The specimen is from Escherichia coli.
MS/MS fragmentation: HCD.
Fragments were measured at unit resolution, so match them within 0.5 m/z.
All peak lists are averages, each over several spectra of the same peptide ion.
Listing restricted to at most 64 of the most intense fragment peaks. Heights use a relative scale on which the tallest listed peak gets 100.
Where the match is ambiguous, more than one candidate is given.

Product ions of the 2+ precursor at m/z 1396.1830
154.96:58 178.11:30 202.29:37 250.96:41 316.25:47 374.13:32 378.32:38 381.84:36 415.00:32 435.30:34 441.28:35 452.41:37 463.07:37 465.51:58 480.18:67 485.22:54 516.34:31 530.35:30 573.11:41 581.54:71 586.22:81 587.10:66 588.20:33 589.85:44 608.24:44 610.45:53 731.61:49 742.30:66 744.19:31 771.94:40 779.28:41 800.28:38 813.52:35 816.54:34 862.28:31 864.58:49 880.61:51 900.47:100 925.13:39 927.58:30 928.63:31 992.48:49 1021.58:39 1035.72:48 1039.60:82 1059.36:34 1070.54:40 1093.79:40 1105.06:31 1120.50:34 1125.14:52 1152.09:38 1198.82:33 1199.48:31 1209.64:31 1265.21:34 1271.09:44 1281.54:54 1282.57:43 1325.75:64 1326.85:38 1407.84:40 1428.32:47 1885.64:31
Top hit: DDPGPLFPWQQLAQQGIGAWPDAQR (very likely, 90%)
PTMs: none | Molecular formula: C127H183N35O37 | Taxon: Escherichia coli | Residues the ladder does not order: D1-F7, P8-Q11, L12-Q15, G16-I17, G18-W20, P21-D22, A23-R25
Assignments: y3 374.13 | y5 586.22 | b7 742.30 | y8 900.47 | y10 1070.54 | b11 1281.54 | b11 iso1 1282.57